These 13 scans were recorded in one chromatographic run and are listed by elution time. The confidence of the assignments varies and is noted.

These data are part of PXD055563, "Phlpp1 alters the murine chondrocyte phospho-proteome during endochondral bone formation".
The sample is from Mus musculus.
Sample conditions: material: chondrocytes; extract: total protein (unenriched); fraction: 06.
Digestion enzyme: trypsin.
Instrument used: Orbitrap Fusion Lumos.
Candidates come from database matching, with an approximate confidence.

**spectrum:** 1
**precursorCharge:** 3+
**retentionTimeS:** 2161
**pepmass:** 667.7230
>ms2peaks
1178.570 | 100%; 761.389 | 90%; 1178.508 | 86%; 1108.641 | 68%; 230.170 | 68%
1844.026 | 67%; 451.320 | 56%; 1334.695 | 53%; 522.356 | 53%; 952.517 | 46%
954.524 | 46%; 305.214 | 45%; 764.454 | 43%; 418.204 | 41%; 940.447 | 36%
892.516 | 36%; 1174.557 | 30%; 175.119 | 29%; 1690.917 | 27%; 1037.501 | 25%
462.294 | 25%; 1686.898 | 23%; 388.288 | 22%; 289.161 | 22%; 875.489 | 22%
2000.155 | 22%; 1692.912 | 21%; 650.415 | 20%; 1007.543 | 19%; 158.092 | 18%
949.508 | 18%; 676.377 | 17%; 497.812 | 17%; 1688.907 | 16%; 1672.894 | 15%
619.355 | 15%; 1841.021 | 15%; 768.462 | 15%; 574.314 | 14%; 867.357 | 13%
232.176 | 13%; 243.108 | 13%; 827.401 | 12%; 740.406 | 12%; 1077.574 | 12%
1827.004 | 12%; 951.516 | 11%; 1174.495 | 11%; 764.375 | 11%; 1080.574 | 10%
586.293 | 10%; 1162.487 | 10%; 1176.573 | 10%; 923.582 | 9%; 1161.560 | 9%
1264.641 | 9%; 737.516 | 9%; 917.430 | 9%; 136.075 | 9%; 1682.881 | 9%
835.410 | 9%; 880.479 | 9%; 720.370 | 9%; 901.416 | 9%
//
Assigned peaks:
* 451.320 = y1 +K[TMTpro]
* 522.356 = y2 +A
* 650.415 = y3 +Q
* 764.454 = y4 +N
* 892.516 = y5 +Q
* 1007.543 = y6 +N[Deamidated]
* 1264.641 = y9 +GEA
* 737.516 = b1 +[TMTpro]-K[TMTpro]
* 923.582 = b3 +GE
* 462.294 = b3²⁺
* 497.812 = b4²⁺ +A
* 619.355 = b6²⁺ +N[Deamidated]Q
* 676.377 = b7²⁺ +N
* 740.406 = b8²⁺ +Q
* 875.489 = y5-NH3
* 305.214 = intact tag
Leading candidate: [TMTpro]-K[TMTpro]GEAN[Deamidated]QNQAK[TMTpro], very strong
Modifications: a TMTpro tag on the N-terminus, a TMTpro tag on K1, deamidation on N5 and a TMTpro tag on K10
Explained intensity: 24%
Residues the ladder does not order: G2-E3

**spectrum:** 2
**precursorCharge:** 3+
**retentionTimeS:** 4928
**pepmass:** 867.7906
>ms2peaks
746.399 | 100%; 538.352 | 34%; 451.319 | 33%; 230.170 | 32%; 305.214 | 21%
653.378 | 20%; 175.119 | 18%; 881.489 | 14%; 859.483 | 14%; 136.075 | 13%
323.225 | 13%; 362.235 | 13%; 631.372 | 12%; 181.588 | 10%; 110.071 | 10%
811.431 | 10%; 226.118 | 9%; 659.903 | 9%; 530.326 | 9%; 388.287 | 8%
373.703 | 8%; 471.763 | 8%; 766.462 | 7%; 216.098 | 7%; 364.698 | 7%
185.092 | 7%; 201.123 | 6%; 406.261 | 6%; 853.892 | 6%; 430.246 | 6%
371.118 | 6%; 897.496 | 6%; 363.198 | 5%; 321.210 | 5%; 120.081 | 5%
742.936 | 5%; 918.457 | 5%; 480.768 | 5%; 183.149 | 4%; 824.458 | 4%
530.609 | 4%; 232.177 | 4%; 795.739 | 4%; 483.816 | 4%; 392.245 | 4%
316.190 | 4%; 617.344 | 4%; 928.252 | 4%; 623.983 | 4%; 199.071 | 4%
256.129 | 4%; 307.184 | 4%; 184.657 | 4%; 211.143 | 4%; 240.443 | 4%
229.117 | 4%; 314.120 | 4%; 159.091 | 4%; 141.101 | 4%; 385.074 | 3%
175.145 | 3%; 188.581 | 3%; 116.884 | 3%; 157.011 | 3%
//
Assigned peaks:
* 451.319 = y1 +K[TMTpro]
* 538.352 = y2 +S
* 653.378 = y3 +D
* 766.462 = y4 +L
* 881.489 = y5 +D
* 362.235 = b1 +[TMTpro]-G
* 530.326 = b3 +PA
* 631.372 = b4 +T
* 746.399 = b5 +D
* 859.483 = b6 +I
* 201.123 = internal SL
* 216.098 = internal SQ
* 229.117 = internal DI
* 305.214 = intact tag
Leading candidate: [TMTpro]-GPATDITTASQGDSLDLDSK[TMTpro] via the M+1 peak, very strong
Modifications: a TMTpro tag on the N-terminus and a TMTpro tag on K20
Explained intensity: 48%
Residues the ladder does not order: P2-A3, T7-L15

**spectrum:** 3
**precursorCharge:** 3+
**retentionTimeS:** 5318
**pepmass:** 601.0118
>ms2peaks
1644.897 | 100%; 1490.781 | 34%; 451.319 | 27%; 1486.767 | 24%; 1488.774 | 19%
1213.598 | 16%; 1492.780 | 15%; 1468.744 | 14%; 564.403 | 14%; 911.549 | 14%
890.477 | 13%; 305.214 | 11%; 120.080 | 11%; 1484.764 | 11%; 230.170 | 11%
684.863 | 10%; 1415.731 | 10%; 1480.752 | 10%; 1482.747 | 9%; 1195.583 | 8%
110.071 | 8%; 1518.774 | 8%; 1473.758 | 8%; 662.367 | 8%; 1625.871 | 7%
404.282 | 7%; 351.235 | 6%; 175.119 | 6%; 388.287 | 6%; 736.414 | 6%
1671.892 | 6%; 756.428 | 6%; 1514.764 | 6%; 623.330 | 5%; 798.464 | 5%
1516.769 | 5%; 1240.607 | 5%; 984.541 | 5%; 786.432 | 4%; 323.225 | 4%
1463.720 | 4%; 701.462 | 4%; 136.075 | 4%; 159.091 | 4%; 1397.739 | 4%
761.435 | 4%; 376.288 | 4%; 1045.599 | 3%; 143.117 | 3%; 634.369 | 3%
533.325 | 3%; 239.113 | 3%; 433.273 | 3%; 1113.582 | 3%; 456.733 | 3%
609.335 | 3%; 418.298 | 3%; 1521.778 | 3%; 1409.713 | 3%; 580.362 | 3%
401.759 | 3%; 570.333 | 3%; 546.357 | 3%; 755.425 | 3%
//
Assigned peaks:
* 451.319 = y1 +K[TMTpro]
* 798.464 = y4 +PVE[Cation:Na]
* 911.549 = y5 +L
* 570.333 = y7²⁺ +VE
* 1397.739 = y9 +EE
* 404.282 = b1 +[TMTpro]-V
* 533.325 = b2 +E
* 662.367 = b3 +E
* 761.435 = b4 +V
* 890.477 = b5 +E
* 376.288 = a1
* 634.369 = a3
* 305.214 = intact tag
Leading candidate: [TMTpro]-VEEVELPVEK[TMTpro] plus a sodium ion in place of a proton (+21.982 Da), site not determined, strong

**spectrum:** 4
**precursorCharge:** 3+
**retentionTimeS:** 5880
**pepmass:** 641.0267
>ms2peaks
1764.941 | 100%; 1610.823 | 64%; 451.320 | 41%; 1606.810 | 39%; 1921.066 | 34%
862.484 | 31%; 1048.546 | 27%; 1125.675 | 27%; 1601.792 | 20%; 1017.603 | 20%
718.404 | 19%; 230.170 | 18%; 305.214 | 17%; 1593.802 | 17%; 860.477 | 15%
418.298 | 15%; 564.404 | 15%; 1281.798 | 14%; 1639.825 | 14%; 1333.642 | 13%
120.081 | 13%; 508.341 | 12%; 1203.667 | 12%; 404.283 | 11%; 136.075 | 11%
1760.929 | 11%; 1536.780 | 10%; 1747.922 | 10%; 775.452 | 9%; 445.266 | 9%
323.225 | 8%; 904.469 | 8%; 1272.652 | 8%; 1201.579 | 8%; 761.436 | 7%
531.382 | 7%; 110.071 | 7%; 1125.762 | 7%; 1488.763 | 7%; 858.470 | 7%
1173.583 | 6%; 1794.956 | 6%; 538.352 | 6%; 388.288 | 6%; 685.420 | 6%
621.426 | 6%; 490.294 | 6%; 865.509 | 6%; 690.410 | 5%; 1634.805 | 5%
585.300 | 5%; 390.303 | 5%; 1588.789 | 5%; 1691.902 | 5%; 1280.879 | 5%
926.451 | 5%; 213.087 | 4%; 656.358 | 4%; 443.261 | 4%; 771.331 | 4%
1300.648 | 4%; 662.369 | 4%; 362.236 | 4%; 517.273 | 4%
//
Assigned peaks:
* 451.320 = y1 +K[TMTpro]
* 508.341 = y2 +G
* 621.426 = y3 +L
* 1203.667 = y9
* 362.236 = b1 +[TMTpro]-G
* 490.294 = b2 +Q
* 718.404 = b4 +ID
* 926.451 = b6 +AD[Cation:Na]
* 1201.579 = b9 +GFA
* 1300.648 = b10 +V
* 690.410 = a4
* 1173.583 = a9
* 1272.652 = a10
* 1921.066 = precursor
* 120.081 = immonium F
* 305.214 = intact tag
Leading candidate: [TMTpro]-GQIDADGFAVLGK[TMTpro], carrying a sodium ion in place of a proton (+21.982 Da) at an undetermined site, strong

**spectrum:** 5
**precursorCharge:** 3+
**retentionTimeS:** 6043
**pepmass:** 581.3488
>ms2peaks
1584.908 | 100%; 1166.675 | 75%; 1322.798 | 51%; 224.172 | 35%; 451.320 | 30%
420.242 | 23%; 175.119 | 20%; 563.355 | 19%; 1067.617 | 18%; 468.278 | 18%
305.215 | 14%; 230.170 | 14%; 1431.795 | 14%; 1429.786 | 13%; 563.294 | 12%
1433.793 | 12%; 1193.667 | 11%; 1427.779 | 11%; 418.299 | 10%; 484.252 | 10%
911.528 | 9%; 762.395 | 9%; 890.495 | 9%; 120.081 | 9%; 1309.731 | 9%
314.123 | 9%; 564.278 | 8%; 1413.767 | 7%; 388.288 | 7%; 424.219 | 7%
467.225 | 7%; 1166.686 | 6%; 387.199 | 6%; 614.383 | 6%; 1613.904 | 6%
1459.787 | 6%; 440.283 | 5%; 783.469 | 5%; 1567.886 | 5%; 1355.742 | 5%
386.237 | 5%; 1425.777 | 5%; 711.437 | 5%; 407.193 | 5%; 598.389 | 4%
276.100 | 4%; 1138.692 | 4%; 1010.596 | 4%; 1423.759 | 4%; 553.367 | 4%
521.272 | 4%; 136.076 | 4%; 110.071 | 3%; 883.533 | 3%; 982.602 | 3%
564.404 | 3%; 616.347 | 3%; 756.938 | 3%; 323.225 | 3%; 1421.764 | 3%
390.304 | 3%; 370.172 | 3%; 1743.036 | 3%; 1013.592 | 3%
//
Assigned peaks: no ion series assigned
Leading candidate: no peptide assigned

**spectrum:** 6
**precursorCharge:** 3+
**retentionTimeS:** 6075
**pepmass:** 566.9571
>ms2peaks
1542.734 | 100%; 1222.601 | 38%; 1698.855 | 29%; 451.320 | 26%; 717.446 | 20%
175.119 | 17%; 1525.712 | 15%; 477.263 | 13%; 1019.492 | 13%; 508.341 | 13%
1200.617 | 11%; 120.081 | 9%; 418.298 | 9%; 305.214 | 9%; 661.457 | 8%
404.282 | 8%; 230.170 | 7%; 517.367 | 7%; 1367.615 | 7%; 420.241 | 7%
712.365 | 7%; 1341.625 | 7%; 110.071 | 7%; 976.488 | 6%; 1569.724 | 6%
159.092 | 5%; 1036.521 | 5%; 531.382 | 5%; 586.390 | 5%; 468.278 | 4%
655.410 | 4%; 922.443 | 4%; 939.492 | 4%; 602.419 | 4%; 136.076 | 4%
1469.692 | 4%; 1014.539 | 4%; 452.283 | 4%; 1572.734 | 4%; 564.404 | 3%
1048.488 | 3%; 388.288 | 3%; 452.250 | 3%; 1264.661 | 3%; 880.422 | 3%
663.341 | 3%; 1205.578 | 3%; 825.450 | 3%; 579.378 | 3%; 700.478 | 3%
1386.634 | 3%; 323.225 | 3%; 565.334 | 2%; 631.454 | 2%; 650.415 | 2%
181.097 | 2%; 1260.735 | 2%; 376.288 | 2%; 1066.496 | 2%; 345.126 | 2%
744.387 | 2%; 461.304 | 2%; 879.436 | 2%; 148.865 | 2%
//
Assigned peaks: no ion series assigned
Leading candidate: none found

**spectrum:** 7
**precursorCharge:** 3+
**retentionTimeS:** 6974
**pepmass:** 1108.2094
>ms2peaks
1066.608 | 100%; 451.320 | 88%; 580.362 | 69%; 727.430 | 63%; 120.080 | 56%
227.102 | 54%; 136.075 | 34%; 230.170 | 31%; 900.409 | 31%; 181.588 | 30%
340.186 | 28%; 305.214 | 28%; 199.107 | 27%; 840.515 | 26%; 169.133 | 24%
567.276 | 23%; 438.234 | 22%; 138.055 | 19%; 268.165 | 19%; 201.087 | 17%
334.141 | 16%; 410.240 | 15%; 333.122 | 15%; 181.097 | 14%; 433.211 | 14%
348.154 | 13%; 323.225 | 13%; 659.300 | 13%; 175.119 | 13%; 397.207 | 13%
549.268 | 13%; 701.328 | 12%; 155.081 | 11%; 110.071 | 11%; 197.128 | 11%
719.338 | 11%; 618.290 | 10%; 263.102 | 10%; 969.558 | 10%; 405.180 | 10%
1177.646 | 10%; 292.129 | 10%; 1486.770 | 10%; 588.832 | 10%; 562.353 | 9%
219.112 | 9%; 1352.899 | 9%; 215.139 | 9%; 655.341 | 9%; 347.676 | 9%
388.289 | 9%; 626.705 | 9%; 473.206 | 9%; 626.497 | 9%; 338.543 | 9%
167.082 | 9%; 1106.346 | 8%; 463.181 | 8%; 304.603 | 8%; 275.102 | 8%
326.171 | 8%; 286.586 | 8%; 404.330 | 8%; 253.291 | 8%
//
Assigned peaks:
* 451.320 = y1 +K[TMTpro]
* 580.362 = y2 +E
* 727.430 = y3 +F
* 840.515 = y4 +L
* 969.558 = y5 +E
* 1066.608 = y6 +P
* 1486.770 = y9 +EYQ
* 433.211 = b4
* 618.290 = b6 +AN
* 719.338 = b7 +T
* 562.353 = y2-H2O
* 1177.646 = y7-NH3
* 588.832 = y7-H2O²⁺
* 268.165 = b3-H2O
* 655.341 = b7-CH4SO
* 701.328 = b7-H2O
* 155.081 = internal GP
* 169.133 = internal PV-CO
* 181.097 = internal TP-H2O
* 197.128 = internal PV
* 199.107 = internal TP
* 201.087 = internal EA
* 219.112 = internal AF
* 227.102 = internal PE
* 263.102 = internal FD
* 292.129 = internal YQ
* 326.171 = internal PVE
* 333.122 = internal M[Oxidation]AN
* 334.141 = internal SVM[Oxidation]
* 340.186 = internal PEL
* 348.154 = internal EAF
* 397.207 = internal PVEA
* 405.180 = internal SVM[Oxidation]A
* 438.234 = internal PSGPV
* 463.181 = internal EAFD
* 567.276 = internal PSGPVE
* 659.300 = internal PVEAFD
* 120.080 = immonium F
* 136.075 = immonium Y
* 305.214 = intact tag
Leading candidate: VSVM[Oxidation]ANTPSGPVEAFDFAEYQPELFEK[TMTpro], strong
Modifications: oxidation on M4 and a TMTpro tag on K27
Explained intensity: 76%
Residues the ladder does not order: V1-M4, A5-N6, P8-A18, E19-Q21

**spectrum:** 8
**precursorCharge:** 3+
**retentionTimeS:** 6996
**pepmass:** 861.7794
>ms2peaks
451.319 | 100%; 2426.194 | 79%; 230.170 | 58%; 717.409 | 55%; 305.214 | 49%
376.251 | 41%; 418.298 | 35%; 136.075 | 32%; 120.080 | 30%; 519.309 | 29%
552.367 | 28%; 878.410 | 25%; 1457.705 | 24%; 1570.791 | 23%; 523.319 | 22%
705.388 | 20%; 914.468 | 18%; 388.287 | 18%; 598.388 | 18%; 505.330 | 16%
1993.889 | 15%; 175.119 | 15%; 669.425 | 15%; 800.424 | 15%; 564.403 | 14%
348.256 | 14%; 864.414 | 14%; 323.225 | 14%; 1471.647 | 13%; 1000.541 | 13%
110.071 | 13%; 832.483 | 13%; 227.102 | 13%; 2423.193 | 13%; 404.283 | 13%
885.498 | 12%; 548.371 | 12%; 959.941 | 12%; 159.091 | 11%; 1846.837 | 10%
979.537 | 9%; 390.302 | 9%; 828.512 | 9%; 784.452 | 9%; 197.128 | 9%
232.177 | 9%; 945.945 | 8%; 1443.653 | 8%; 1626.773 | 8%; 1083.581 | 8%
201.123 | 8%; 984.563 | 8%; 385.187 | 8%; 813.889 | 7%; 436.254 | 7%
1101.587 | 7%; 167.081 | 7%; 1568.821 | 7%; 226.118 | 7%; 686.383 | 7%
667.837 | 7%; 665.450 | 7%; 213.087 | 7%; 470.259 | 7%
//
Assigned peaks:
* 451.319 = y1 +K[TMTpro]
* 552.367 = y2 +T
* 665.450 = y3 +I
* 828.512 = y4 +Y
* 1457.705 = y9
* 1570.791 = y10 +L
* 376.251 = b1 +[TMTpro]-A
* 523.319 = b2 +F
* 686.383 = b3 +Y
* 800.424 = b4 +N
* 914.468 = b5 +N
* 1626.773 = b11
* 348.256 = a1
* 120.080 = immonium F
* 136.075 = immonium Y
* 305.214 = intact tag
Leading candidate: [TMTpro]-AFYNNVLGEYEEYITK[TMTpro] with a sodium ion in place of a proton (+21.982 Da); the site is not settled, strong

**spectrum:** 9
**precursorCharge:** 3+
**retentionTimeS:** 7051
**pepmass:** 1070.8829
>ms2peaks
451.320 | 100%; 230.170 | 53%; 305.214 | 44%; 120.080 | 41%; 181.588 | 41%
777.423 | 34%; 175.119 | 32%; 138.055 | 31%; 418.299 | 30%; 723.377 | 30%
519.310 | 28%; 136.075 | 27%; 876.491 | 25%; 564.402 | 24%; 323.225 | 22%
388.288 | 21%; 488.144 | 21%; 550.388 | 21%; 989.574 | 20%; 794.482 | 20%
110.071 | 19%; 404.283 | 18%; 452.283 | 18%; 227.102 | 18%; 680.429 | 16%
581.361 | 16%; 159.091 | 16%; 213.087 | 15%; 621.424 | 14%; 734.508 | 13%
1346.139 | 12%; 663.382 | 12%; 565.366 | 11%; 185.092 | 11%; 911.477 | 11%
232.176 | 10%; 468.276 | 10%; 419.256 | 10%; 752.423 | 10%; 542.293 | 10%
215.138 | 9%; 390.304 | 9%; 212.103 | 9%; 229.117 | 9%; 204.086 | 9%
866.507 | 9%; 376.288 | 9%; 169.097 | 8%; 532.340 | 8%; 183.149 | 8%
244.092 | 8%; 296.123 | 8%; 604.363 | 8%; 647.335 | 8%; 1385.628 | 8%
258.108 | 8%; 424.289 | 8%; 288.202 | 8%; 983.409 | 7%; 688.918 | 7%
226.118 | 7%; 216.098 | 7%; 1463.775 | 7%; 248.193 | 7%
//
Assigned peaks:
* 451.320 = y1 +K[TMTpro]
* 550.388 = y2 +V
* 621.424 = y3 +A
* 734.508 = y4 +L
* 419.256 = b1 +[TMTpro]-N
* 532.340 = b2 +L
* 663.382 = b3 +M
* 777.423 = b4 +N
* 876.491 = b5 +V
* 989.574 = b6 +L
* 488.144 = internal PDC[Carbamidomethyl]D
* 305.214 = intact tag
Leading candidate: [TMTpro]-NLMNVLMNESPDPEPDC[Carbamidomethyl]DVLAVK[TMTpro] via the M+2 peak, strong
Modifications: a TMTpro tag on the N-terminus, carbamidomethylation on C17 and a TMTpro tag on K23
Explained intensity: 29%
Residues the ladder does not order: M7-V19

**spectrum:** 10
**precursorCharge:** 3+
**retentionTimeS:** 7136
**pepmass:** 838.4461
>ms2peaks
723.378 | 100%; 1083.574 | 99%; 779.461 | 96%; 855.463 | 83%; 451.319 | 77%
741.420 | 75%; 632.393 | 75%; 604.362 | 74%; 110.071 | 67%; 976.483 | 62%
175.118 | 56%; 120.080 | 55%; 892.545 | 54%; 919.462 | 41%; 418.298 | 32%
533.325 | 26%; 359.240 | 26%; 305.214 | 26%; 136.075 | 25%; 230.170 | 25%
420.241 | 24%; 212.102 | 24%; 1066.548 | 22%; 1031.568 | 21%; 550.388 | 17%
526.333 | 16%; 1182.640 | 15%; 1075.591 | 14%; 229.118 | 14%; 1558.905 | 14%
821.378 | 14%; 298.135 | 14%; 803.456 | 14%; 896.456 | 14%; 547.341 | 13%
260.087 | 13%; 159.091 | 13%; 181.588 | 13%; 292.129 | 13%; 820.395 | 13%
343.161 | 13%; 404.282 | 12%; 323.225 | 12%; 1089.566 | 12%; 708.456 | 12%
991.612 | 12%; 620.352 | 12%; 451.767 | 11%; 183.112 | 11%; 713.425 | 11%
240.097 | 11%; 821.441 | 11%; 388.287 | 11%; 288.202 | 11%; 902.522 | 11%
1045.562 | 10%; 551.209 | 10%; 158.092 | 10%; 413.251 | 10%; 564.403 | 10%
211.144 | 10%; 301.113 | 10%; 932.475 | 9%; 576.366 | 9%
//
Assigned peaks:
* 175.118 = y1 +R
* 288.202 = y2 +I
* 359.240 = y3 +A
* 620.352 = y5 +FN
* 919.462 = y8 +PSN[Deamidated]
* 976.483 = y9 +G
* 1089.566 = y10 +L
* 420.241 = b1 +[TMTpro]-D
* 533.325 = b2 +I
* 632.393 = b3 +V
* 779.461 = b4 +F
* 892.545 = b5 +L
* 991.612 = b6 +V
* 158.092 = y1-NH3
* 260.087 = internal DGS
* 120.080 = immonium F
* 305.214 = intact tag
Leading candidate: [TMTpro]-DIVFLVDGSSSLGPSN[Deamidated]FNAIR, moderate / [TMTpro]-DIVFLVDGSSSLGPSNFN[Deamidated]AIR, very weak
Same sequence; the site is what is uncertain.

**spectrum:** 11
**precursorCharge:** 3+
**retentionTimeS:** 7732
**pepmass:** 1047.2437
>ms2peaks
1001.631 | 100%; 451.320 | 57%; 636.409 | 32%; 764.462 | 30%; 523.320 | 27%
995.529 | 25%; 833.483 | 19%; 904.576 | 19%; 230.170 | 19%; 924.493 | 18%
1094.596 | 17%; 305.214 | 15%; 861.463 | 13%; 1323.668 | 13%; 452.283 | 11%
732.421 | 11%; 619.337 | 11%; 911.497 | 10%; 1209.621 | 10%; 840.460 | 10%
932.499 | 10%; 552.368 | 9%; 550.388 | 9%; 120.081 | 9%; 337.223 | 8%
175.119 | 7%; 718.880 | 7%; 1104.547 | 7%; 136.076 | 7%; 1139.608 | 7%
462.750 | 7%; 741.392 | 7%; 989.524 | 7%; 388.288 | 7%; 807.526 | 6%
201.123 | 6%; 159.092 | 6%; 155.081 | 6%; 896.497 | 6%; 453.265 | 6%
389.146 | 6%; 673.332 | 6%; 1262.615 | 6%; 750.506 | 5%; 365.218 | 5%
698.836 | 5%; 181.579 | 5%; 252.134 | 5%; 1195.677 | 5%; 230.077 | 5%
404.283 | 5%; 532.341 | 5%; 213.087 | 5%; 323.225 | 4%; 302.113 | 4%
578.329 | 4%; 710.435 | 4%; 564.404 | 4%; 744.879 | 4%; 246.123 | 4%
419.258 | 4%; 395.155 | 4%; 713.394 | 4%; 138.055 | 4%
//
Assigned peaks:
* 451.320 = y1 +K[TMTpro]
* 550.388 = y2 +V
* 750.506 = y4 +LS
* 807.526 = y5 +G
* 904.576 = y6 +P
* 1001.631 = y7 +P
* 452.283 = b1 +[TMTpro]-F
* 523.320 = b2 +A
* 636.409 = b3 +L
* 764.462 = b4 +Q
* 924.493 = b5 +C[Carbamidomethyl]
* 995.529 = b6 +A
* 1094.596 = b7 +V
* 1209.621 = b8 +D
* 1323.668 = b9 +N
* 896.497 = a5
* 155.081 = internal PG
* 201.123 = internal IS
* 230.077 = internal DN
* 252.134 = internal PPG
* 302.113 = internal WD
* 365.218 = internal LPPG
* 389.146 = internal SWD
* 120.081 = immonium F
* 159.092 = immonium W
* 305.214 = intact tag
Leading candidate: [TMTpro]-FALQC[Carbamidomethyl]AVDNISLSWDLPPGLSVK[TMTpro] via the M+1 peak, very strong
Modifications: a TMTpro tag on the N-terminus, carbamidomethylation on C5 and a TMTpro tag on K23
Explained intensity: 63%
Residues the ladder does not order: I10-L16, L20-S21

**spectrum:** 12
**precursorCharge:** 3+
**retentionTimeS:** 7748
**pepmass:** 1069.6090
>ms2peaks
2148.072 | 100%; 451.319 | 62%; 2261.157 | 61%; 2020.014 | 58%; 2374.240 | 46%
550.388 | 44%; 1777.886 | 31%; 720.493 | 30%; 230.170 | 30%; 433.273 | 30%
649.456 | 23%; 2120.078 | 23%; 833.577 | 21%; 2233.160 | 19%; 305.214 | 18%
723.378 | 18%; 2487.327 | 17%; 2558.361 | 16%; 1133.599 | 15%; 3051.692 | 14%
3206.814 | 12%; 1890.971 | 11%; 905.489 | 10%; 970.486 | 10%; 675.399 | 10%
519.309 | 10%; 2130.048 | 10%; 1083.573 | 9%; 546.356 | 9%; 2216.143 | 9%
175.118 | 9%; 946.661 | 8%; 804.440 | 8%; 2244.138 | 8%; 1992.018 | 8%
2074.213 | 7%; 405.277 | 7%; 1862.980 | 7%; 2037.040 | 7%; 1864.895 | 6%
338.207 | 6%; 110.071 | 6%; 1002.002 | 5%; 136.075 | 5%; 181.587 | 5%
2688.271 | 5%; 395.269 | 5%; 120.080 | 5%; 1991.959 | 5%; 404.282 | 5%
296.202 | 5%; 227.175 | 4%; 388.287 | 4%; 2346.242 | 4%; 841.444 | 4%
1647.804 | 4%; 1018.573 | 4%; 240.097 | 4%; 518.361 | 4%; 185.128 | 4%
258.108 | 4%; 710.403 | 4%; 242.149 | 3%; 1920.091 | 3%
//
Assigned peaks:
* 451.319 = y1 +K[TMTpro]
* 550.388 = y2 +V
* 649.456 = y3 +V
* 720.493 = y4 +A
* 833.577 = y5 +L
* 946.661 = y6 +L
* 2074.213 = y16
* 433.273 = b1 +[TMTpro]-Q
* 546.356 = b2 +I
* 675.399 = b3 +E
* 804.440 = b4 +E
* 905.489 = b5 +T
* 1018.573 = b6 +I
* 1133.599 = b7 +D
* 1777.886 = b13
* 1890.971 = b14 +L
* 2020.014 = b15 +E
* 2148.072 = b16 +Q
* 2261.157 = b17 +L
* 2374.240 = b18 +L
* 2487.327 = b19 +L
* 2558.361 = b20 +A
* 1002.002 = b15-NH3²⁺
* 2130.048 = b16-H2O
* 2244.138 = b17-NH3
* 405.277 = a1
* 518.361 = a2
* 1862.980 = a14
* 1992.018 = a15
* 2120.078 = a16
* 2233.160 = a17
* 2346.242 = a18
* 3206.814 = precursor
* 185.128 = internal LA
* 227.175 = internal LL
* 240.097 = internal EQ-H2O
* 242.149 = internal QL
* 258.108 = internal EQ
* 305.214 = intact tag
Leading candidate: [TMTpro]-QIEETIDRETSGNLEQLLLAVVK[TMTpro], very strong
Modifications: a TMTpro tag on the N-terminus and a TMTpro tag on K23
Explained intensity: 80%
Residues the ladder does not order: R8-N13

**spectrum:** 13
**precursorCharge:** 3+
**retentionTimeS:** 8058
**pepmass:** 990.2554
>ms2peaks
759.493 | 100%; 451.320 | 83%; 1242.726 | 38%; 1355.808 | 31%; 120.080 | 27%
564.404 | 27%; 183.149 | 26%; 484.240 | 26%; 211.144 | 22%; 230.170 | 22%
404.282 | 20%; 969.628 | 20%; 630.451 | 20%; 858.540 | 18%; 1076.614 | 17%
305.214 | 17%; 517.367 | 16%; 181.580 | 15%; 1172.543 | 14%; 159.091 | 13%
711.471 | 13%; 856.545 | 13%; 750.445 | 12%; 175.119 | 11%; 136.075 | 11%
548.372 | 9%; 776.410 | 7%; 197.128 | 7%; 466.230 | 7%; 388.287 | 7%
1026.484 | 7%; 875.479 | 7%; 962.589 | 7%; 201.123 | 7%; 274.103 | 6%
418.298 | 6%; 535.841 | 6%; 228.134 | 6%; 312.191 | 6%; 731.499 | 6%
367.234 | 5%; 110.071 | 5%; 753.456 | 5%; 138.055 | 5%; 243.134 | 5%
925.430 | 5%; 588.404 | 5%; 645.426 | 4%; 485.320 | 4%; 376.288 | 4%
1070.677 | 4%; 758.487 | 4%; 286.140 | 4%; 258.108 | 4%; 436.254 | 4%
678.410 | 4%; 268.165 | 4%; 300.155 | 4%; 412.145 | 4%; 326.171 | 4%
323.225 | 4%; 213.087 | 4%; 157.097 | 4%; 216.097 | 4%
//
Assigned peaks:
* 451.320 = y1 +K[TMTpro]
* 564.404 = y2 +I
* 711.471 = y3 +F
* 858.540 = y4 +F
* 1076.614 = y6 +SM
* 404.282 = b1 +[TMTpro]-V
* 517.367 = b2 +I
* 630.451 = b3 +L
* 759.493 = b4 +E
* 856.545 = b5 +P
* 969.628 = b6 +L
* 1070.677 = b7 +T
* 1242.726 = b9 +GD
* 1355.808 = b10 +L
* 376.288 = a1
* 731.499 = a4
* 157.097 = internal VG
* 183.149 = internal PL-CO
* 211.144 = internal PL
* 228.134 = internal VGA
* 243.134 = internal LE
* 274.103 = internal TGD
* 286.140 = internal GDL
* 312.191 = internal PLT
* 326.171 = internal DLP
* 367.234 = internal PIVG
* 484.240 = internal PLTGD
* 120.080 = immonium F
* 305.214 = intact tag
Leading candidate: [TMTpro]-VILEPLTGDLPIVGAVSMFFIK[TMTpro] via the M+1 peak, very strong
Modifications: a TMTpro tag on the N-terminus and a TMTpro tag on K22
Explained intensity: 70%
Residues the ladder does not order: G8-D9, P11-V16, S17-M18